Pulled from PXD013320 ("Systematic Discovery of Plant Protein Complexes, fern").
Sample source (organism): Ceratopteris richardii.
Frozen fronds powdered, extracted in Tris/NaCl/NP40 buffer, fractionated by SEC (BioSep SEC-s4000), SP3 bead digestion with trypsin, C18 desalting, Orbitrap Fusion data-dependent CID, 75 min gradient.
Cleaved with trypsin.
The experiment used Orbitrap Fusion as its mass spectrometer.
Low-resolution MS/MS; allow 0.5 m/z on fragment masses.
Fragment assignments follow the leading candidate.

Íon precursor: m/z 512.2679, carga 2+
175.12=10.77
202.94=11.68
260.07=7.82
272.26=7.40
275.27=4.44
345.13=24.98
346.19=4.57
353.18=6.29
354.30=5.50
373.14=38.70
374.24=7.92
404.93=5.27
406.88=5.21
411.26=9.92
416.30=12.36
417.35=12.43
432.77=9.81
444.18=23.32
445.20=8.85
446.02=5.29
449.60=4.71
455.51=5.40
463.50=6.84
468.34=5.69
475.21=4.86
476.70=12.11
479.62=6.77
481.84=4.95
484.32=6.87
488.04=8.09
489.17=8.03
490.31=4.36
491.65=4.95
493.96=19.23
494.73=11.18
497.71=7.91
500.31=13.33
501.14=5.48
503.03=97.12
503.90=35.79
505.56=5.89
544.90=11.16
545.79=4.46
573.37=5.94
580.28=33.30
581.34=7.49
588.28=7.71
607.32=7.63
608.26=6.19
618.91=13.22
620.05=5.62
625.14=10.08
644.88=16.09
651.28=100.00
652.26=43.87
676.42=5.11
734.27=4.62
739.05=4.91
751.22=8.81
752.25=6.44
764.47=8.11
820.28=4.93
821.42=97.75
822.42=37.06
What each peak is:
* 417.35 = y4
* 580.28 = y5
* 651.28 = y6
* 764.47 = y7
* 821.42 = y8
* 411.26 = y8++
* 476.70 = y9++
* 202.94 = b2
* 260.07 = b3
* 373.14 = b4
* 444.18 = b5
* 607.32 = b6
* 820.28 = b8
* 175.12 = a2
* 345.13 = a4
* 503.03 = prec-H2O++
* 374.24 = b4 isotope
* 445.20 = b5 isotope
* 581.34 = y5 isotope
* 652.26 = y6 isotope
* 822.42 = y8 isotope
Proposed sequence: AMGIAYNVGK
Confidence: 99%
Also possible: none close
Elemental formula: C45H74N12O13S
Calculated mass: 1022.5219 Da
Error: -0.6 ppm
Backbone bonds with an ion: 7 of 9
Protein: Dihydrolipoyl dehydrogenase (KP509_33G058700, A0A8T2QQI5)
Observed mass: 1022.521 Da
Order taken from the database: N7-V8, G9-K10